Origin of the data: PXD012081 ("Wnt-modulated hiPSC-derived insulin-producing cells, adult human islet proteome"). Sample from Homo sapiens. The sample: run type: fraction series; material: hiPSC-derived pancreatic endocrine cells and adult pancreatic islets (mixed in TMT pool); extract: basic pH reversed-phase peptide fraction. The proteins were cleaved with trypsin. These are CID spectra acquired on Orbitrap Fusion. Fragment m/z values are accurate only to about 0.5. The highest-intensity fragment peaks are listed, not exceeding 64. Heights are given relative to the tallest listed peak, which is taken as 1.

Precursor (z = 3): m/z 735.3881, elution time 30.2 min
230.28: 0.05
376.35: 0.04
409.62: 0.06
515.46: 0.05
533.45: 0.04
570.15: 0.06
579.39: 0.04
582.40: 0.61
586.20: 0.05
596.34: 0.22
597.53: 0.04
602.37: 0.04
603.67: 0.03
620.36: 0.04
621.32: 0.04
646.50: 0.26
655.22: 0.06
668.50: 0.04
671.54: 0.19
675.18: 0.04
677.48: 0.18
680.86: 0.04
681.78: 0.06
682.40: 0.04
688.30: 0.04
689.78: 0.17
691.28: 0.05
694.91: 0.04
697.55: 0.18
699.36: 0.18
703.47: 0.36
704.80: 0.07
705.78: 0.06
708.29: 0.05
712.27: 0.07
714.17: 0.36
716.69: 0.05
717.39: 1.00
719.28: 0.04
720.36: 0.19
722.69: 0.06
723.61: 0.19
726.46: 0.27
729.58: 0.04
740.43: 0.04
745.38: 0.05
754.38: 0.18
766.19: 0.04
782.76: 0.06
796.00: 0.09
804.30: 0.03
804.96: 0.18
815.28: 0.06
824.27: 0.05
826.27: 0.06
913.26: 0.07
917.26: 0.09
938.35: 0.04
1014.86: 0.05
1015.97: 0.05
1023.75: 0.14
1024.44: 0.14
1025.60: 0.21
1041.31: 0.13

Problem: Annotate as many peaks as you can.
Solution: y6 596.34; y7 +T 697.55; y8 +E 826.27; y9 +S 913.26; y10 +Q 1041.31; b2 +(+229.16)-K(+229.16)T 688.30; b7(2+) 582.40; b8(2+) +Q 646.50; b9(2+) +S 689.78; b10(2+) +E 754.38; b11(2+) +T 804.96; b14(2+) +PGA 917.26; y10-17 1024.44; b11-18(2+) 796.00; y6 13C 597.53

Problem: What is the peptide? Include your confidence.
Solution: (+229.16)-K(+229.16)TESGSDQSETPGAPVR, 99%

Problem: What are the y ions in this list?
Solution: y6, y7, y8, y9 and y10.